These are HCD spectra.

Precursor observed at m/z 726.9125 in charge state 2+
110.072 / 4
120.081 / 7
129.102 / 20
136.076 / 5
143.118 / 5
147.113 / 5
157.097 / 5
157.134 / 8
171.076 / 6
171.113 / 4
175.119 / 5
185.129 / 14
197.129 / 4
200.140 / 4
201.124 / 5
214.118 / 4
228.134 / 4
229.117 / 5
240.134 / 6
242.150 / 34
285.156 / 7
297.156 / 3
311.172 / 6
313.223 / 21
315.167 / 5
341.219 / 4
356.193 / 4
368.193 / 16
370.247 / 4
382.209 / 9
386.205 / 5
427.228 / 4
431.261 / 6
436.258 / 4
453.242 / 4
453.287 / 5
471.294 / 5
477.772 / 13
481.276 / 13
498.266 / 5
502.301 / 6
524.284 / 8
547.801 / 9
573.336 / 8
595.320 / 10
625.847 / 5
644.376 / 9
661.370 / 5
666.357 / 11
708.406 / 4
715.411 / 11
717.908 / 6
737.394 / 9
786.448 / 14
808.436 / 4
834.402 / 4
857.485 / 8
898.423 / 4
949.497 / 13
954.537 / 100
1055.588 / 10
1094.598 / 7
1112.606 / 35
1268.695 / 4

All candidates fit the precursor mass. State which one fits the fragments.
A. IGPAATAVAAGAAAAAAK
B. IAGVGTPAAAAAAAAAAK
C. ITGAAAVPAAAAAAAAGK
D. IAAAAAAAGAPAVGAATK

Choose B, IAGVGTPAAAAAAAAAAK. The matched b and y ions number 6 for A, 16 for B, 1 for C and 4 for D.

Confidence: 0.99
Fragment ions: 147.113 = y1; 431.261 = y5; 502.301 = y6; 573.336 = y7; 644.376 = y8; 715.411 = y9; 786.448 = y10; 857.485 = y11; 954.537 = y12; 477.772 = y12(2+); 1055.588 = y13; 1112.606 = y14; 1268.695 = y16; 185.129 = b2; 242.150 = b3; 341.219 = b4; 129.102 = y1-H2O; 200.140 = y2-H2O; 201.124 = y2-NH3; 1094.598 = y14-H2O; 547.801 = y14-H2O(2+); 625.847 = y16-H2O(2+); 661.370 = y17-H2O(2+); 481.276 = b6-H2O; 157.134 = a2; 313.223 = a4; 717.908 = precursor-H2O(2+); 157.097 = internal-GV; 214.118 = internal-GVG; 228.134 = internal-AGV; 240.134 = internal-PAA; 285.156 = internal-AGVG; 311.172 = internal-PAAA; 315.167 = internal-GVGT; 382.209 = internal-PAAAA; 453.242 = internal-PAAAAA